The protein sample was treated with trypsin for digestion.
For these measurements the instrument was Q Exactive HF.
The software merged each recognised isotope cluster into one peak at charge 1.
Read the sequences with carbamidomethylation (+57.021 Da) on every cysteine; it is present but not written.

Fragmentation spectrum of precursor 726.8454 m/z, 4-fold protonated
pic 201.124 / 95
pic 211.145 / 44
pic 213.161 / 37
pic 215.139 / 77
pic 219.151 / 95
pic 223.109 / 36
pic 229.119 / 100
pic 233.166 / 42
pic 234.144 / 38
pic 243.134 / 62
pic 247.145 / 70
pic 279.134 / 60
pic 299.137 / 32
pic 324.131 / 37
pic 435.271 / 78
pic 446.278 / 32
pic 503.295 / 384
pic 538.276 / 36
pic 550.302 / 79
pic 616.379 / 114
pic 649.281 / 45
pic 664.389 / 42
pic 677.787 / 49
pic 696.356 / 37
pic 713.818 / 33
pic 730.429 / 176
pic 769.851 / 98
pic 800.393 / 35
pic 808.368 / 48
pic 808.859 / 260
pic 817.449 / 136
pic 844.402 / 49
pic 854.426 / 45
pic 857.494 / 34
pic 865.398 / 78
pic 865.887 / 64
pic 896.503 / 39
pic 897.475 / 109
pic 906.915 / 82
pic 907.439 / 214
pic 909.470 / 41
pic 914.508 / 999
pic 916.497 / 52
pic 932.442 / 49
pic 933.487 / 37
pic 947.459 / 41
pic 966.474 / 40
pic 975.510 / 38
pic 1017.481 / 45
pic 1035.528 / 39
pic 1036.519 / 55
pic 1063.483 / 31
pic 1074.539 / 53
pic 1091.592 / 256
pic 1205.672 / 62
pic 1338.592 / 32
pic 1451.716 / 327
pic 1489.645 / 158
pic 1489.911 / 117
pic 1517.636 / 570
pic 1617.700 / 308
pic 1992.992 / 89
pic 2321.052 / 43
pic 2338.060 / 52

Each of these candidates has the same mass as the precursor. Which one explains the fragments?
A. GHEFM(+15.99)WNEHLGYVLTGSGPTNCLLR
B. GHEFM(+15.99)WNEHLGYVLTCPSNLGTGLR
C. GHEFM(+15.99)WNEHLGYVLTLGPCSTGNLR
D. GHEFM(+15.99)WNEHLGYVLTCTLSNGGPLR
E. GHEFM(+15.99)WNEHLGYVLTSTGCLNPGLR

Choice B, GHEFM(+15.99)WNEHLGYVLTCPSNLGTGLR. Number of matched b and y ions: 7 for A, 13 for B, 7 for C, 8 for D and 7 for E.

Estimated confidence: confident, 98%
Annotated peaks:
213.16 → int VL
215.14 → int LT
299.14 → int PSN
324.13 → b3
446.28 → y4
503.30 → y5
616.38 → y6
649.28 → b10²⁺
677.79 → b11²⁺
730.43 → y7
808.86 → b13²⁺
817.45 → y8
865.40 → b14²⁺
896.50 → y9-H2O
897.48 → y9-NH3
906.92 → b15-H2O²⁺
914.51 → y9
1074.54 → y10
1489.65 → a12
1517.64 → b12